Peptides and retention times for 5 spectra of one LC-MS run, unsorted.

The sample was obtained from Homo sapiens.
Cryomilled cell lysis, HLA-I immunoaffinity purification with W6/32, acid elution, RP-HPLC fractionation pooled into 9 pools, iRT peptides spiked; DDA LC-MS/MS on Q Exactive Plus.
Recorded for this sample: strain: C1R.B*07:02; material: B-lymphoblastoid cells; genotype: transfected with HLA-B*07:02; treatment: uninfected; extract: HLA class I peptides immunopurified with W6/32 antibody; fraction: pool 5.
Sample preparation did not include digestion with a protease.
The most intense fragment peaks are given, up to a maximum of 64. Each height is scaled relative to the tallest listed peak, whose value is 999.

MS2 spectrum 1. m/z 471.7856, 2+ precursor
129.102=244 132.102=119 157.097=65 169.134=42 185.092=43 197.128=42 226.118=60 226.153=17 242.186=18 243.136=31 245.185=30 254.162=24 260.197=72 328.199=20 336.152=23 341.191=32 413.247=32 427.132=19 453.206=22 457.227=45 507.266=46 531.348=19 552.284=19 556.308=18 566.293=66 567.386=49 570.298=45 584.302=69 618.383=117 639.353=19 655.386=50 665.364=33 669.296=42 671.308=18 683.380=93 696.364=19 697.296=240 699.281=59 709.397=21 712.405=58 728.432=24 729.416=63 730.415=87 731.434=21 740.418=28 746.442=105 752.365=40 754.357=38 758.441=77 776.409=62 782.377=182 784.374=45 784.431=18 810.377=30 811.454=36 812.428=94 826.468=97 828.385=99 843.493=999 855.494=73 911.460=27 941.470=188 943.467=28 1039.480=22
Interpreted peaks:
132.102 → y1
260.197 → y2
531.348 → y5
618.383 → y6
746.442 → y7
843.493 → y8
197.128 → b2
683.380 → b7
242.186 → y2-H2O
728.432 → y7-H2O
729.416 → y7-NH3
826.468 → y8-NH3
413.247 → y8-H2O 2+
552.284 → b6-H2O
665.364 → b7-H2O
169.134 → a2
226.118 → int PQ
584.302 → int PQSGTL
Call: VPQSGTLKL
Estimated probability: 99%
Eluted at 34.3 min

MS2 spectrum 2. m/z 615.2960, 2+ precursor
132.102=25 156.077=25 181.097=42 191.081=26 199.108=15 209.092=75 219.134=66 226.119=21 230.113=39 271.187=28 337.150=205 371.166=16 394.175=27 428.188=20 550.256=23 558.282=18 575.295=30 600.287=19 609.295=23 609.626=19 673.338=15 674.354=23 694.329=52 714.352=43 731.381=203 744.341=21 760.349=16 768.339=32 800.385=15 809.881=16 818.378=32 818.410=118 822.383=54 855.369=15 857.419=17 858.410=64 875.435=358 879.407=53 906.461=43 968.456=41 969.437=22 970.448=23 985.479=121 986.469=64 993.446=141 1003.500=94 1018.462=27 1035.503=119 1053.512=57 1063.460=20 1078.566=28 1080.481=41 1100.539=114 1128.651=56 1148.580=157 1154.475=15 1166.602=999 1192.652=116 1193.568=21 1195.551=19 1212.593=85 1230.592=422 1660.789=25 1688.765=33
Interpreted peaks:
132.102 → y1
219.134 → y2
674.354 → y6
731.381 → y7
818.410 → y8
875.435 → y9
1003.500 → y10
1100.539 → y11
714.352 → y7-NH3
857.419 → y9-H2O
858.410 → y9-NH3
985.479 → y10-H2O
986.469 → y10-NH3
209.092 → b2-H2O
337.150 → b3-H2O
394.175 → b4-H2O
694.329 → b7-H2O
822.383 → b8-H2O
879.407 → b9-H2O
993.446 → b10-H2O
1080.481 → b11-H2O
199.108 → a2
226.119 → int PQ
Call: EPQGSGRQGNSL
Estimated probability: 99%
Eluted at 20.3 min

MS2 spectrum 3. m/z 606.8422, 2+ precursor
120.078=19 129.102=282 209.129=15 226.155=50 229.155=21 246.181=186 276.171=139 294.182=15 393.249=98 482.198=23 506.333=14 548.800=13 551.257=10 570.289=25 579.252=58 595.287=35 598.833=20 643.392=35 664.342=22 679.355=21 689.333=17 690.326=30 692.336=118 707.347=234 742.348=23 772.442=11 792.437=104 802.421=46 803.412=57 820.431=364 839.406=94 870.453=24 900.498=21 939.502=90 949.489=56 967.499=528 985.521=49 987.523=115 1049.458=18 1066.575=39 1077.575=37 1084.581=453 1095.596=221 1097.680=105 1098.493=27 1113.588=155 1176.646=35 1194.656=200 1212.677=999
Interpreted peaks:
246.181 → y2
393.249 → y3
506.333 → y4
643.392 → y5
772.442 → y6
900.498 → y7
987.523 → y8
1084.581 → y9
226.155 → b2
570.289 → b5
707.347 → b6
820.431 → b7
967.499 → b8
1095.596 → b9
229.155 → y2-NH3
1066.575 → y9-H2O
209.129 → b2-NH3
689.333 → b6-H2O
690.326 → b6-NH3
802.421 → b7-H2O
803.412 → b7-NH3
949.489 → b8-H2O
1077.575 → b9-H2O
679.355 → a6
792.437 → a7
939.502 → a8
1212.677 → precursor
276.171 → int FK
482.198 → int SQEH
579.252 → int PSQEH
692.336 → int PSQEHI
120.078 → imm. F
Call: KPSQEHIFKV
Estimated probability: 99%
Eluted at 24.7 min

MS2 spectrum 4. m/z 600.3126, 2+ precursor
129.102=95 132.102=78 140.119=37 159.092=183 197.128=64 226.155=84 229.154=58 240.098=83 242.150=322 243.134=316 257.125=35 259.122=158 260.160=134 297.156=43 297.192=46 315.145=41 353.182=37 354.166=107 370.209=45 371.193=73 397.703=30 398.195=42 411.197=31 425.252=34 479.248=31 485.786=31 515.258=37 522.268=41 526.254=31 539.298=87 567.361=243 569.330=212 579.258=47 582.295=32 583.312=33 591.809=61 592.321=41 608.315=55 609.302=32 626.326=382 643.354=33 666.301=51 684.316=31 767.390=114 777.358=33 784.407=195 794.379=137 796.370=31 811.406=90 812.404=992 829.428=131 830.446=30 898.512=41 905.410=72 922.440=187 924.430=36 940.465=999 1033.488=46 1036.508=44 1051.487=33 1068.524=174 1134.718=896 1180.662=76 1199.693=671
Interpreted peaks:
132.102 → y1
260.160 → y2
226.155 → b2
297.192 → b3
425.252 → b4
539.298 → b5
626.326 → b6
812.404 → b7
940.465 → b8
1068.524 → b9
242.150 → y2-H2O
243.134 → y2-NH3
370.209 → y3-H2O
371.193 → y3-NH3
522.268 → b5-NH3
608.315 → b6-H2O
609.302 → b6-NH3
397.703 → b7-H2O 2+
398.195 → b7-NH3 2+
526.254 → b9-NH3 2+
784.407 → a7
257.125 → int QQ
297.156 → int PAQ
315.145 → int WQ
411.197 → int PAQN
159.092 → imm. W
Call: KPAQNSWQQL
Estimated probability: 99%
Eluted at 33.8 min

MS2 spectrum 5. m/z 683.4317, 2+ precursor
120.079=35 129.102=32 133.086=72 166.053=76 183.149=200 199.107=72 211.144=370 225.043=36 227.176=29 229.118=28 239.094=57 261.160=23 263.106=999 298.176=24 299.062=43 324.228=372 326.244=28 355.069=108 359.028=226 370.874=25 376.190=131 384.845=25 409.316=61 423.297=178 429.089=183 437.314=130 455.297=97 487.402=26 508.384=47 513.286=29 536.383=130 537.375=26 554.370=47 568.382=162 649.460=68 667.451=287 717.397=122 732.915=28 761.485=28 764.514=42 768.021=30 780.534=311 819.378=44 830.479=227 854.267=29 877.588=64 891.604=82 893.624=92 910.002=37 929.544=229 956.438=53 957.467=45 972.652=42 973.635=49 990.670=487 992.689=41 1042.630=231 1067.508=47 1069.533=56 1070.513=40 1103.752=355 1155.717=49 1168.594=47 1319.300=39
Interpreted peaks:
166.053 → y1
263.106 → y2
376.190 → y3
717.397 → y6
830.479 → y7
929.544 → y8
1042.630 → y9
1155.717 → y10
211.144 → b2
324.228 → b3
437.314 → b4
536.383 → b5
649.460 → b6
891.604 → b8
990.670 → b9
1103.752 → b10
199.107 → y2-CH4SO
972.652 → b9-H2O
973.635 → b9-NH3
183.149 → a2
409.316 → a4
508.384 → a5
227.176 → int IL
326.244 → int ILV
423.297 → int PILV
455.297 → int VINK
Call: IPILVINKVLPM[+15.9949]
Estimated probability: 98%
Eluted at 65.5 min